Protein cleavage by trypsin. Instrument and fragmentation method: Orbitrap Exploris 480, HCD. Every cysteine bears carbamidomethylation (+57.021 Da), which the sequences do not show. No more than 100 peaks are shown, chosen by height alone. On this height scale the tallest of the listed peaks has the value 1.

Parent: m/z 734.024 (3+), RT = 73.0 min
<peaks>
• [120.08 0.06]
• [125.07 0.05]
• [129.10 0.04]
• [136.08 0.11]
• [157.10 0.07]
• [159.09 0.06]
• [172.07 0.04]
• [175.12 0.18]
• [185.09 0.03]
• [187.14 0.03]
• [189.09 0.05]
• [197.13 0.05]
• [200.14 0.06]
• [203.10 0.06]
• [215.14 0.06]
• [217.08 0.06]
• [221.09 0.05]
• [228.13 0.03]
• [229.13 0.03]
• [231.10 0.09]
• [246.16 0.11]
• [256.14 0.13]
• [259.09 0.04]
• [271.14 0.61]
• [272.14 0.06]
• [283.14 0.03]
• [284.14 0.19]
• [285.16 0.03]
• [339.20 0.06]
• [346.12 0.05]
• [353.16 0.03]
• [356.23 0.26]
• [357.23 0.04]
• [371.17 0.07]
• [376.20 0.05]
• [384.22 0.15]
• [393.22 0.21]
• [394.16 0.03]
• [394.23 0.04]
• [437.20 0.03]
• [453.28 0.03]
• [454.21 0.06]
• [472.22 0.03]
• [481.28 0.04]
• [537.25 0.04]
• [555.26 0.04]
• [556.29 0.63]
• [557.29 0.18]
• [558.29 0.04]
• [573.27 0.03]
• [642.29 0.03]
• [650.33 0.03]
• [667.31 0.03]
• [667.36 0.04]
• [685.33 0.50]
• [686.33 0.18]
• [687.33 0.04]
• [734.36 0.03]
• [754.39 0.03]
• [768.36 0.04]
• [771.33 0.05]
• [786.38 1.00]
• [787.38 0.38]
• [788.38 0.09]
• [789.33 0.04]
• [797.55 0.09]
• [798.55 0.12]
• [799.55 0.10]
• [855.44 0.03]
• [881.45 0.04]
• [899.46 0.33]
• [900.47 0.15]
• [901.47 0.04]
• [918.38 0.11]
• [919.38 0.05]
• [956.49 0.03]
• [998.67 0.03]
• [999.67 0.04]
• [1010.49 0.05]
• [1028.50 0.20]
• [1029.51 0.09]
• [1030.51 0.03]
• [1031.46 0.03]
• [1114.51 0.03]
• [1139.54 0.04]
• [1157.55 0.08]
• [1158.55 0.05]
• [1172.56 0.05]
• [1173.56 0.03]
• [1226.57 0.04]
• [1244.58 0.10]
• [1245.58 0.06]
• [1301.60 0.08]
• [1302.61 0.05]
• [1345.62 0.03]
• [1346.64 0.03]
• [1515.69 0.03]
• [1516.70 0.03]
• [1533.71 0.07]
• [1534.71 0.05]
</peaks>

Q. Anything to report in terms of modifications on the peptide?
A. No modification to report.

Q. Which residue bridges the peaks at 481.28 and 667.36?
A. The step is 186.08; tryptophan (W) has residue mass 186.08 and matches it.

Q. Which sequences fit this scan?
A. VGNLPWSTTSEELTEYFAR - 99%

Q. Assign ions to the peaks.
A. y1 +R = 175.12 | y2 +A = 246.16 | y3 +F = 393.22 | y4 +Y = 556.29 | y5 +E = 685.33 | y6 +T = 786.38 | y7 +L = 899.46 | y8 +E = 1028.50 | y9 +E = 1157.55 | y10 +S = 1244.58 | y11 +T = 1345.62 | y13 +ST = 1533.71 | b2 +VG = 157.10 | b3 +N = 271.14 | b4 +L = 384.22 | b5 +P = 481.28 | b6 +W = 667.36 | b7 +S = 754.39 | b8 +T = 855.44 | b9 +T = 956.49 | b11 +SE = 1172.56 | b12 +E = 1301.60 | y2-NH3 = 229.13 | y3-NH3 = 376.20 | y5-H2O = 667.31 | y7-H2O = 881.45 | y8-H2O = 1010.49 | y9-H2O = 1139.54 | y10-H2O = 1226.57 | y13-H2O = 1515.69 | b6-NH3 = 650.33 | a2 = 129.10 | a4 = 356.23 | a5 = 453.28 | internal GN = 172.07 | internal TT-H2O = 185.09 | internal LT-CO = 187.14 | internal ST = 189.09 | internal LT-H2O = 197.13 | internal NL-CO = 200.14 | internal TT = 203.10 | internal LT = 215.14 | internal SE = 217.08 | internal NL = 228.13 | internal TE = 231.10 | internal PW-CO = 256.14 | internal EE = 259.09 | internal PW = 284.14 | internal GNL = 285.16 | internal SEE = 346.12 | internal PWS-H2O = 353.16 | internal PWS = 371.17 | internal TEY = 394.16 | internal PWST = 472.22 | internal PWSTT = 573.27 | imm. F = 120.08 | imm. Y = 136.08 | imm. W = 159.09 | b3 iso1 = 272.14 | a4 iso1 = 357.23 | y3 iso1 = 394.23 | y4 iso1 = 557.29 | y4 iso2 = 558.29 | y5 iso1 = 686.33 | y5 iso2 = 687.33 | y6 iso1 = 787.38 | y6 iso2 = 788.38 | y7 iso1 = 900.47 | y7 iso2 = 901.47 | y8 iso1 = 1029.51 | y8 iso2 = 1030.51 | y9 iso1 = 1158.55 | b11 iso1 = 1173.56 | y10 iso1 = 1245.58 | b12 iso1 = 1302.61 | y13-H2O iso1 = 1516.70 | y13 iso1 = 1534.71

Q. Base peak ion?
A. The ion y6 accounts for m/z 786.38: the last 6 residues (TEYFAR), charge 1+.

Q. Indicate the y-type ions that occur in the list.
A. y1, y2, y3, y4, y5, y6, y7, y8, y9, y10, y11 and y13.